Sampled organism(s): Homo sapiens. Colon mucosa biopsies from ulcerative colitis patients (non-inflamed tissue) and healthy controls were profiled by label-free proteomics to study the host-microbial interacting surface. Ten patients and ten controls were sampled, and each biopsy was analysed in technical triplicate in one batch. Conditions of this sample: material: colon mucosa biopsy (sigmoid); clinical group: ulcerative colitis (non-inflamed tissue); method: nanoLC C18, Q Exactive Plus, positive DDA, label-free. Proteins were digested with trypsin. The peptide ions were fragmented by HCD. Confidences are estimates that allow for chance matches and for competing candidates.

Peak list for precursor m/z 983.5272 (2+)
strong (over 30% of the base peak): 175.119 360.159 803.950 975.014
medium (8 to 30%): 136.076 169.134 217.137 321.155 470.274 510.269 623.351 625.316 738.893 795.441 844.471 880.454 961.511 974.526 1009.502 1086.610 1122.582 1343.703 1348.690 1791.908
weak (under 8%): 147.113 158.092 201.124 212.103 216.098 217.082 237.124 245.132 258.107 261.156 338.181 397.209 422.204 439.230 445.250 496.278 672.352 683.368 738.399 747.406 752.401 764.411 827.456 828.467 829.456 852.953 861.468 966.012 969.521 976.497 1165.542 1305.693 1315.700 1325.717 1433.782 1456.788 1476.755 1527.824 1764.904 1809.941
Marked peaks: y1 +R = 175.12, y2 +Y = 338.18, y3 +T = 439.23, y4 +A = 510.27, y5 +I = 623.35, y6 +E = 752.40, y7 +Q = 880.45, y8 +E = 1009.50, y9 +L = 1122.58, y11^2 +SR = 683.37, y12^2 +K = 747.41, y13^2 +I = 803.95, y14^2 +D = 861.47, b2 +LM = 245.13, b3 +D = 360.16, b7 = 844.47, b9 +LE = 1086.61, b11 +QE = 1343.70, b11^2 = 672.35, b12 +I = 1456.79, b13 +A = 1527.82, b13^2 = 764.41, y1-NH3 = 158.09, y2-NH3 = 321.16, y3-NH3 = 422.20, y11-NH3 = 1348.69, y12-H2O^2 = 738.40, y12-NH3^2 = 738.89, y13-NH3^2 = 795.44, y14-NH3^2 = 852.95, b7-NH3 = 827.46, b8-H2O^2 = 470.27, a2 = 217.14, a11 = 1315.70, prec-H2O^2 = 974.53, prec-NH3^2 = 975.01, internal EQ = 258.11, imm(Y) = 136.08
Best candidate: LMDIKSRLEQEIATYR - confident
PTMs: none
Molecular formula: C85H144N24O27S
Monoisotopic mass: 1965.0353 Da
Cleavages seen: 13 of 15
Source protein: Keratin, type I cytoskeletal 19 (KRT19, P08727)
Residues: 366-381
Stretches of unproven order: L1-M2, S6-R7